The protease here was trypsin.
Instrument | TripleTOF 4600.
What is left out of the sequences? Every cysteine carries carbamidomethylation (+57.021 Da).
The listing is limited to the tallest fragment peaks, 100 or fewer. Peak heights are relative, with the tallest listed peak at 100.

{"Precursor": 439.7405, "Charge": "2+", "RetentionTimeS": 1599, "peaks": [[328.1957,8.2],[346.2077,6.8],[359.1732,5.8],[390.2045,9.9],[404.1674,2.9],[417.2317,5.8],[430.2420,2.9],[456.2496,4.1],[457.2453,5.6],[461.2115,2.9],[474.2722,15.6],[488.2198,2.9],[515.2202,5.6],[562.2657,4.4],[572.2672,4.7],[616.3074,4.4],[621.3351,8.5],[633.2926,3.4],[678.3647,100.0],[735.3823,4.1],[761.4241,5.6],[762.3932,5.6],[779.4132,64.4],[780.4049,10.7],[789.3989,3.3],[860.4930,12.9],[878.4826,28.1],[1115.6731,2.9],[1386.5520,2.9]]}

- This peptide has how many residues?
  8 residues long.

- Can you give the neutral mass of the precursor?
  From (m/z − 1.00728) × 2 we get 877.466 Da.

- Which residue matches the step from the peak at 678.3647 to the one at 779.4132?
  The observed gap, 101.0485, agrees with the residue mass of threonine (T), 101.0477.

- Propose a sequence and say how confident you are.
  VTGFQQAK
Match confidence: 0.99
Close rivals: none in contention

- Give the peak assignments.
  {"y3": 346.2077, "y4": 474.2722, "y5": 621.3351, "y6": 678.3647, "y7": 779.4132, "y7++": 390.2045, "y4-NH3": 457.2453, "y7-NH3": 762.3932, "prec": 878.4826}

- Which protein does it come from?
  Large ribosomal subunit protein uL22m (mrpl22.L, A0A8J1MJS6), residues 182 to 189 (not unique: other genes encoding it, 1).